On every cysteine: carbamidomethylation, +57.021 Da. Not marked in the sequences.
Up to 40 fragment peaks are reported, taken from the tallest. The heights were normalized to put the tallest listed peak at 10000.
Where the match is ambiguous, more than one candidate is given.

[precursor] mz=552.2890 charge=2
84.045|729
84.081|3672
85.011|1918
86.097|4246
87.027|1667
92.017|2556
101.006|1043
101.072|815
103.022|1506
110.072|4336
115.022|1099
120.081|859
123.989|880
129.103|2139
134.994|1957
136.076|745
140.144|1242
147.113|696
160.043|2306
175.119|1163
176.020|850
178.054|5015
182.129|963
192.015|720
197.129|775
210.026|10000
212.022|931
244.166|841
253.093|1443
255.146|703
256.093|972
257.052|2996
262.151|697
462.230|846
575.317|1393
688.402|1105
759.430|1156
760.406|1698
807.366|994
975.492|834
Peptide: DTGAALLAESR [99%]
Chemical formula: C45H78N14O18
Theoretical neutral mass: 1102.5619 Da
Mass error: +1.4 ppm
Matched intensity: 17%
Protein: Sulfhydryl oxidase 1 (QSOX1, O00391)
Protein's organism: Homo sapiens
Order taken from the database: D1-A4, A8-E9
Fragment matches:
84.045  Imm-E-H2O
86.097  Imm-L/I
175.119  y1
256.093  b3-H2O
262.151  y2
462.230  y4
575.317  y5
688.402  y6
759.430  y7

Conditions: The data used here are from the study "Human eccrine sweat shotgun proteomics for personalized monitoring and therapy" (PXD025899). The sample analysed here came from Homo sapiens. Sample details: material: eccrine sweat; clinical group: healthy. enzyme=trypsin. Data were collected on Q Exactive Plus. Fragment m/z values are singly charged equivalents where a charge could be assigned, and as recorded otherwise.